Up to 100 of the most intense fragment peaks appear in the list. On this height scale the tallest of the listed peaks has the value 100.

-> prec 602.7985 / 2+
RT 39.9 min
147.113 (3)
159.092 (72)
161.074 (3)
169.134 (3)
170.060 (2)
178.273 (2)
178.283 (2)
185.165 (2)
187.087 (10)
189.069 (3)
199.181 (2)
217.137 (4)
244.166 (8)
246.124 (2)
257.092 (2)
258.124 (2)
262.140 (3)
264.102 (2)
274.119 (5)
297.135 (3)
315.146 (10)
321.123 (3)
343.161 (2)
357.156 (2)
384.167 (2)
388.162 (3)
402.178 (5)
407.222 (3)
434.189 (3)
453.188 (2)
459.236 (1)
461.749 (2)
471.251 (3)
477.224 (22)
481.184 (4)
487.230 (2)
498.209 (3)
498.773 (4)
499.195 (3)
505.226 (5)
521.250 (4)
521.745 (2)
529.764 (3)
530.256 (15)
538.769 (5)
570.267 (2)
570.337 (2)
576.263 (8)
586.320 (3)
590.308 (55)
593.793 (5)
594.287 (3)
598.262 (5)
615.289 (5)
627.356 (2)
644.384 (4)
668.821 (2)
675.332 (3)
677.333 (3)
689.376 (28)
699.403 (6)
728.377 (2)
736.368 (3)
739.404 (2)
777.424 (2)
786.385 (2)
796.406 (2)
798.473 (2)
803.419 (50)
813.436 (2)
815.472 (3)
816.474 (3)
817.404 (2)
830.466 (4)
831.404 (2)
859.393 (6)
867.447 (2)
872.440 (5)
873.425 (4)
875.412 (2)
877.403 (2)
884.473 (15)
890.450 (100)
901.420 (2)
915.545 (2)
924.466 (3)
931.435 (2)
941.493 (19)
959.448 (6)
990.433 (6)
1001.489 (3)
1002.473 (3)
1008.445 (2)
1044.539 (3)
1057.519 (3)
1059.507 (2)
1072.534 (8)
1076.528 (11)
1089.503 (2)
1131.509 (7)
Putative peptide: GAWSNVLRGMGG
Est. probability: 99%
Calculated monoisotopic mass: 1203.5819 Da
Share of listed intensity explained: 73%
Bonds covered: 9 of 11
Measured neutral mass: 1203.582 Da
Termini: one end was not made by the enzyme
Residues the ladder does not order: G1-A2
Ions assigned: 159.092 -> W immonium | 161.074 -> internal GM-CO | 189.069 -> internal GM | 246.124 -> internal WS-CO | 258.124 -> internal AW | 264.102 -> y3 | 274.119 -> internal WS | 297.135 -> b3-H2O | 315.146 -> b3 | 321.123 -> y4 | 384.167 -> b4-H2O | 388.162 -> internal WSN | 402.178 -> b4 | 471.251 -> b9^2 | 477.224 -> y5 | 487.230 -> internal WSNV | 498.209 -> b5-H2O | 499.195 -> b5-NH3 | 529.764 -> y10-H2O^2 | 530.256 -> y10-NH3^2 | 538.769 -> y10^2 | 590.308 -> y6 | 593.793 -> p-H2O^2 | 594.287 -> p-NH3^2 | 598.262 -> b6-NH3 | 615.289 -> b6 | 689.376 -> y7 | 728.377 -> b7 | 786.385 -> y8-NH3 | 803.419 -> y8 | 867.447 -> b8-NH3 | 872.440 -> y9-H2O | 873.425 -> y9-NH3 | 884.473 -> b8 | 890.450 -> y9 | 924.466 -> b9-NH3 | 941.493 -> b9 | 1044.539 -> a10 | 1059.507 -> y10-NH3 | 1072.534 -> b10 | 1076.528 -> y10

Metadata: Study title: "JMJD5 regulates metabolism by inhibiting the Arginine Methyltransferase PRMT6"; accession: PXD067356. Organisms in this study: Homo sapiens and Mus musculus. Sample conditions: genotype: JMJD5 wild type. Digestion: trypsin. Note that the data were acquired on Orbitrap Fusion Lumos with HCD fragmentation.